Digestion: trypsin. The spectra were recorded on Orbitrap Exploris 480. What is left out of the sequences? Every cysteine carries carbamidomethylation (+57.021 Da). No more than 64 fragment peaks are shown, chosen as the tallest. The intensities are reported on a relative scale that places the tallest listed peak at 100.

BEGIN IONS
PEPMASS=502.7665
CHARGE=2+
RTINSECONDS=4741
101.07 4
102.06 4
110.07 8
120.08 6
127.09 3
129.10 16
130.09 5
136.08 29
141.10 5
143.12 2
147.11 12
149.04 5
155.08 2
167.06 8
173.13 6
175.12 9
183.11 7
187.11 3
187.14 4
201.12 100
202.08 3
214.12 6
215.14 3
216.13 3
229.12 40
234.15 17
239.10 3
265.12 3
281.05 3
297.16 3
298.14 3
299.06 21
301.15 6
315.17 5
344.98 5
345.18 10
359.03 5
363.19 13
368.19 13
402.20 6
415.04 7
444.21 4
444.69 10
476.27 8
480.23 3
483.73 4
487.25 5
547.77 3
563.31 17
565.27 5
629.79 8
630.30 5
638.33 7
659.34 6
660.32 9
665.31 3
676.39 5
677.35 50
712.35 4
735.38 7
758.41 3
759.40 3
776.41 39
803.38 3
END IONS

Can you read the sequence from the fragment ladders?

For precursor m/z 502.7665 and charge 2+: neutral mass 1003.518 Da.

y ladder, starting at 19.018 for water plus a proton, read from the C-terminus:
y1 147.11: +128.09 = K
y2 234.15: +87.04 = S
y3 363.19: +129.04 = E
y4 476.27: +113.08 = L/I
y5 563.31: +87.04 = S
y6 677.35: +114.04 = N
y7 776.41: +99.06 = V
Going from the last y ion to the whole peptide (MH+): 228.12 = tentatively D + L/I, or E + V, order unknown

Sequence with mass gaps: {228.12}VNSLESK. Read L as L or I.

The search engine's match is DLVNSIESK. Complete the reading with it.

The gap of 228.12 is DL, calculated 228.111.
Whole peptide: calculated 1003.519 Da, measured 1003.518.

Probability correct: 99%
Peak labels:
147.11	y1
234.15	y2
363.19	y3
476.27	y4
563.31	y5
677.35	y6
776.41	y7
229.12	b2
129.10	y1-H2O
130.09	y1-NH3
216.13	y2-H2O
345.18	y3-H2O
660.32	y6-NH3
201.12	a2
202.08	NS internal
214.12	VN internal
297.16	NSI-H2O internal
301.15	VNS internal
315.17	NSI internal
444.21	NSIE internal
102.06	imm E